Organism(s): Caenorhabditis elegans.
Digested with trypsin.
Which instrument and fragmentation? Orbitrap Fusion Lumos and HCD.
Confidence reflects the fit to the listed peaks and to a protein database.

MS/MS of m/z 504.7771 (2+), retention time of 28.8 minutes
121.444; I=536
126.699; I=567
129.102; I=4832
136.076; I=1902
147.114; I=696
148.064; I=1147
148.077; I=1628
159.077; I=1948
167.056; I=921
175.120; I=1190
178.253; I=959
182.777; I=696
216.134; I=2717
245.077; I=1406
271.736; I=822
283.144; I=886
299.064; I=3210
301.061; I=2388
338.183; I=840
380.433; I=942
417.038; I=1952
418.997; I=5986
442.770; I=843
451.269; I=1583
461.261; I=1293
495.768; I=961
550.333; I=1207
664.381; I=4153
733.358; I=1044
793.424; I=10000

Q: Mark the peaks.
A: Imm-Y (136.08); y_1 (175.12); b_2 (216.13); y_2 (338.18); y_3 (451.27); y_7++ (461.26); p-H2O++ (495.77); y_4 (550.33); y_5 (664.38); y_6 (793.42)

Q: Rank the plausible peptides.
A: SKENVLYR
Estimated probability: 99%

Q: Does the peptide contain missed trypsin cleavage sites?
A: 1; cleavage was missed after K2.